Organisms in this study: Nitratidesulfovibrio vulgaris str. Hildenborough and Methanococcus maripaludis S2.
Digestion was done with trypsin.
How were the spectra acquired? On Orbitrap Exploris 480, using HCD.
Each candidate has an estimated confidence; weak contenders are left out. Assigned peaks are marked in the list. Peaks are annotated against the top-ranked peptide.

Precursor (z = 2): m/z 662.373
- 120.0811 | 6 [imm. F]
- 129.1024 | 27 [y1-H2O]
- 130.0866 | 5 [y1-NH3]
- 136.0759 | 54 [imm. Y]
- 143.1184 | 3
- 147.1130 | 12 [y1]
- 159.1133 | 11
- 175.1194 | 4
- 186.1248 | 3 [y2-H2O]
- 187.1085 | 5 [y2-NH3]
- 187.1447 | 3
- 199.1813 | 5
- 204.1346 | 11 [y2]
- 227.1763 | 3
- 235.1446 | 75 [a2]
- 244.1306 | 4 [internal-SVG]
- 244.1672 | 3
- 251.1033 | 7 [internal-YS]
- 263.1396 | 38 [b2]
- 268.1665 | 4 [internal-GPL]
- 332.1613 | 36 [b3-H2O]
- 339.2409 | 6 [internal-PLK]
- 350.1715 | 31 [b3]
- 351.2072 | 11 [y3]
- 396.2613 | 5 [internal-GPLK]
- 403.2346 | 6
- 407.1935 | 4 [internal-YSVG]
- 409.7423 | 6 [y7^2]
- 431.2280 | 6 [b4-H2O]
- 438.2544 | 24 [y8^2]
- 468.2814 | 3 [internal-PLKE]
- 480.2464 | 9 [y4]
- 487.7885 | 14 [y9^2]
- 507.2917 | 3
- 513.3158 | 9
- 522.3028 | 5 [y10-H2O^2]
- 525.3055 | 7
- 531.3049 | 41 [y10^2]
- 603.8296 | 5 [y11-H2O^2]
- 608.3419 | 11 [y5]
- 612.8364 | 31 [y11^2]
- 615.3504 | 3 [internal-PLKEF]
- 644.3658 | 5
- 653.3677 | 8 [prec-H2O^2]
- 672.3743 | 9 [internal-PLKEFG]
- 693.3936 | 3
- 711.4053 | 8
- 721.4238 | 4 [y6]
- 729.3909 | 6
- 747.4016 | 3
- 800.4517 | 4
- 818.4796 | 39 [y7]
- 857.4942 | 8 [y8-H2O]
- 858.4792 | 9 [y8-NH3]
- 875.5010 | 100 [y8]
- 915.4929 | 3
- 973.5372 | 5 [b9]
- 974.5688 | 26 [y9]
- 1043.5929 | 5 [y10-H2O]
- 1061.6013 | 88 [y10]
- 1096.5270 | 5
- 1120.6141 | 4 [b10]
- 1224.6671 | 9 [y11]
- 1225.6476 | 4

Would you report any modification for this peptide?
No, there is none to report.

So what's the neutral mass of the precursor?
First m/z − 1.00728, then × 2: 1322.731 Da.

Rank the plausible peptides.
1. VYSVGPLKEFGK	secure

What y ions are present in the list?
y1, y2, y3, y4, y5, y6, y7, y8, y9, y10 and y11.